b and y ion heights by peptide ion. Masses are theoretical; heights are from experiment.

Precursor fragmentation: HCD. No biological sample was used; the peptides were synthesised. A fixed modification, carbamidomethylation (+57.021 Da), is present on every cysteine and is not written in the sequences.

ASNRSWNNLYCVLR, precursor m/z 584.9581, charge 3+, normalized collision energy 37
159.076 ... 4 "b2"
175.119 ... 27 "y1"
288.203 ... 9 "y2"
387.271 ... 14 "y3"
408.691 ... 1 "b7(2+)"
429.220 ... 7 "b4"
465.712 ... 5 "b8(2+)"
516.253 ... 6 "b5"
522.255 ... 1 "b9(2+)"
547.302 ... 67 "y4"
702.332 ... 7 "b6"
710.365 ... 100 "y5"
789.878 ... 3 "b13(2+)"
797.899 ... 5 "y12(2+)"
816.375 ... 20 "b7"
823.449 ... 12 "y6"
841.415 ... 4 "y13(2+)"
930.418 ... 31 "b8"
937.492 ... 8 "y7"
1043.502 ... 4 "b9"
1051.535 ... 1 "y8"

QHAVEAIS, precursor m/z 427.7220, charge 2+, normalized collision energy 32
106.050 ... 58 "y1"
110.071 ... 7 "Imm-H"
219.134 ... 10 "y2"
266.125 ... 30 "b2"
283.140 ... 5 "b5(2+)"
337.162 ... 34 "b3"
436.230 ... 14 "b4"
565.273 ... 39 "b5"
636.310 ... 100 "b6"
749.394 ... 4 "b7"

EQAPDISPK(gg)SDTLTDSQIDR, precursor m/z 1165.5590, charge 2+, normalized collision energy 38
175.119 ... 41 "y1"
258.108 ... 28 "b2"
290.146 ... 8 "y2"
329.146 ... 9 "b3"
403.230 ... 7 "y3"
531.289 ... 6 "y4"
618.321 ... 100 "y5"
654.309 ... 4 "b6"
733.348 ... 15 "y6"
795.392 ... 31 "y13(2+)"
834.395 ... 23 "y7"
838.908 ... 3 "y14(2+)"
947.479 ... 17 "y8"
1048.527 ... 54 "y9"
1163.554 ... 17 "y10"
1250.586 ... 52 "y11"
1492.724 ... 8 "y12"
1589.777 ... 44 "y13"
1676.809 ... 21 "y14"
1789.893 ... 3 "y15"

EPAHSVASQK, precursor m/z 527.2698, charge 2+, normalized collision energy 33
147.113 ... 76 "y1"
227.103 ... 6 "b2"
275.171 ... 12 "y2"
362.203 ... 39 "y3"
378.704 ... 58 "y7(2+)"
390.188 ... 6 "b8(2+)"
414.222 ... 30 "y8(2+)"
433.241 ... 39 "y4"
435.199 ... 15 "b4"
462.749 ... 39 "y9(2+)"
522.231 ... 6 "b5"
532.309 ... 30 "y5"
619.341 ... 100 "y6"
621.299 ... 3 "b6"
692.336 ... 6 "b7"
756.400 ... 42 "y7"
779.368 ... 12 "b8"
827.437 ... 39 "y8"
907.427 ... 9 "b9"
924.490 ... 6 "y9"

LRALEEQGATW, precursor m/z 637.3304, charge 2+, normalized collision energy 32
205.097 ... 87 "y1"
270.192 ... 3 "b2"
292.182 ... 2 "b5(2+)"
306.145 ... 100 "y2"
341.230 ... 8 "b3"
356.703 ... 5 "b6(2+)"
377.182 ... 2 "y3"
420.732 ... 6 "b7(2+)"
449.243 ... 21 "b8(2+)"
454.314 ... 20 "b4"
484.762 ... 2 "b9(2+)"
535.285 ... 9 "b10(2+)"
583.356 ... 28 "b5"
712.399 ... 32 "b6"
840.457 ... 34 "b7"
897.479 ... 46 "b8"
968.516 ... 91 "b9"
1069.564 ... 55 "b10"

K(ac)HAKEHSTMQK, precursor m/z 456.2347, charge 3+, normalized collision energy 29
147.113 ... 71 "y1"
275.171 ... 6 "y2"
308.172 ... 100 "b2"
366.179 ... 10 "y6(2+)"
379.209 ... 10 "b3"
387.206 ... 53 "b6(2+)"
430.722 ... 14 "b7(2+)"
481.246 ... 29 "b8(2+)"
507.260 ... 12 "y4"
530.266 ... 46 "y9(2+)"
546.766 ... 56 "b9(2+)"
594.292 ... 57 "y5"
598.796 ... 31 "y10(2+)"
610.796 ... 36 "b10(2+)"

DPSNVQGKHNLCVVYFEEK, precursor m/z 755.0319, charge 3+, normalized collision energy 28
147.113 ... 58 "y1"
213.087 ... 58 "b2"
276.155 ... 92 "y2"
300.119 ... 50 "b3"
405.198 ... 25 "y3"
414.162 ... 67 "b4"
482.236 ... 17 "b9(2+)"
513.230 ... 100 "b5"
539.257 ... 50 "b10(2+)"
552.266 ... 58 "y4"
595.799 ... 42 "b11(2+)"
641.289 ... 25 "b6"
675.815 ... 25 "b12(2+)"
715.330 ... 92 "y5"
719.345 ... 58 "y11(2+)"
725.349 ... 33 "b13(2+)"
774.883 ... 25 "b14(2+)"
811.903 ... 83 "y13(2+)"
814.398 ... 92 "y6"
826.405 ... 8 "b8"
856.415 ... 17 "b15(2+)"
875.933 ... 83 "y14(2+)"
913.467 ... 58 "y7"
925.467 ... 75 "y15(2+)"
982.488 ... 67 "y16(2+)"
994.470 ... 25 "b17(2+)"
1026.004 ... 83 "y17(2+)"
1073.497 ... 75 "y8"
1186.581 ... 17 "y9"
1300.624 ... 17 "y10"

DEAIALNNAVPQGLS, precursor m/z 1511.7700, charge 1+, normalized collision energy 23
500.235 ... 3 "b5"
501.267 ... 49 "y5"
600.335 ... 9 "y6"
613.319 ... 6 "b6"
727.362 ... 4 "b7"
785.415 ... 2 "y8"
841.405 ... 4 "b8"
899.458 ... 5 "y9"
912.442 ... 29 "b9"
1011.511 ... 100 "b10"
1083.579 ... 4 "y11"
1293.643 ... 3 "b13"
1406.727 ... 6 "b14"